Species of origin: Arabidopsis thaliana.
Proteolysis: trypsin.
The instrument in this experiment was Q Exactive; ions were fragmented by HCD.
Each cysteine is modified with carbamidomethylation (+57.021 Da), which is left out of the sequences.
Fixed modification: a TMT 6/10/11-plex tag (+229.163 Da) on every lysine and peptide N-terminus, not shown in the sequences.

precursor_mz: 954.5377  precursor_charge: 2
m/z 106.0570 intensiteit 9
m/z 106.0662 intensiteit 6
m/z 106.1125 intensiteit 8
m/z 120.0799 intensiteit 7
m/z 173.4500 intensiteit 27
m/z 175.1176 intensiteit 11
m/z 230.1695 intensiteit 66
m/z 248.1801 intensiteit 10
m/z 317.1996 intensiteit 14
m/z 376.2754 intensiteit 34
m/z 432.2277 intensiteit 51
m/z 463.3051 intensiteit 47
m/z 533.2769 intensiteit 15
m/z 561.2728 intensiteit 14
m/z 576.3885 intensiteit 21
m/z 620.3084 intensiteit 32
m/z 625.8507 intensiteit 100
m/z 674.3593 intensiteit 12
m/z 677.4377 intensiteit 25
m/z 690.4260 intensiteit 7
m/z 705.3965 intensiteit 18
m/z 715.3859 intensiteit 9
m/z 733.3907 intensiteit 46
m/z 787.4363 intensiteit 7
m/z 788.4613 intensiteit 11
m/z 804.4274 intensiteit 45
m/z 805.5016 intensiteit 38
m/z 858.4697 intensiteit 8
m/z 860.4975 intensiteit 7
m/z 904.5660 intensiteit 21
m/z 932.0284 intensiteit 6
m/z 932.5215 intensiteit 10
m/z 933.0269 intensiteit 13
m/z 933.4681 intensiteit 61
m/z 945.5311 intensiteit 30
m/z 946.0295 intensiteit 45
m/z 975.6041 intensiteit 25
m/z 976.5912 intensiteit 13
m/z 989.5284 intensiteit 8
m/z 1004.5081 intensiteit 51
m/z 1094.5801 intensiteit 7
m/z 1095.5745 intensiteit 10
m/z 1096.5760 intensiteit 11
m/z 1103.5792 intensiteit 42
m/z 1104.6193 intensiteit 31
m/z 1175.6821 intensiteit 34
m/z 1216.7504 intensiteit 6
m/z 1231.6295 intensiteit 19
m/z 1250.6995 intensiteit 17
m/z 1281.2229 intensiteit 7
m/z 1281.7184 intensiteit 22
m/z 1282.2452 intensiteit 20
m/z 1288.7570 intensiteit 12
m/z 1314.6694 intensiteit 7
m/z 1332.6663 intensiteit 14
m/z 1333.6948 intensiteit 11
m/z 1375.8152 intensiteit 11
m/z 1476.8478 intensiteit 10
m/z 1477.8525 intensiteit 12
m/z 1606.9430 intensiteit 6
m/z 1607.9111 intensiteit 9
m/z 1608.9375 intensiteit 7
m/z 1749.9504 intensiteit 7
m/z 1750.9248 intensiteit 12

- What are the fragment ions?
  376.2754 is y1 +K, 463.3051 is y2 +S, 576.3885 is y3 +L, 677.4377 is y4 +T, 805.5016 is y5 +Q, 904.5660 is y6 +V, 975.6041 is y7 +A, 1175.6821 is y9 +AE, 1288.7570 is y10 +L, 1375.8152 is y11 +S, 1476.8478 is y12 +T, 317.1996 is b1 +S, 432.2277 is b2 +D, 533.2769 is b3 +T, 620.3084 is b4 +S, 733.3907 is b5 +L, 804.4274 is b6 +A, 933.4681 is b7 +E, 1004.5081 is b8 +A, 1103.5792 is b9 +V, 1231.6295 is b10 +Q, 1332.6663 is b11 +T, 788.4613 is y5-NH3, 787.4363 is y13-H2O++, 715.3859 is b5-H2O, 1314.6694 is b11-H2O, 705.3965 is a5, 945.5311 is p-H2O++, 946.0295 is p-NH3++, 230.1695 is intact tag, 1477.8525 is y12 M+1

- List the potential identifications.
  SDTSLAEAVQTLSK
Estimated probability: 99%

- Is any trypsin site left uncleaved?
  Zero.

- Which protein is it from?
  SNF1-related protein kinase regulatory subunit gamma-1 (KING1, Q8LBB2), residues 74 to 87 (not unique: other genes encoding it, 2).

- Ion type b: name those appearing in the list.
  b1, b2, b3, b4, b5, b6, b7, b8, b9, b10 and b11.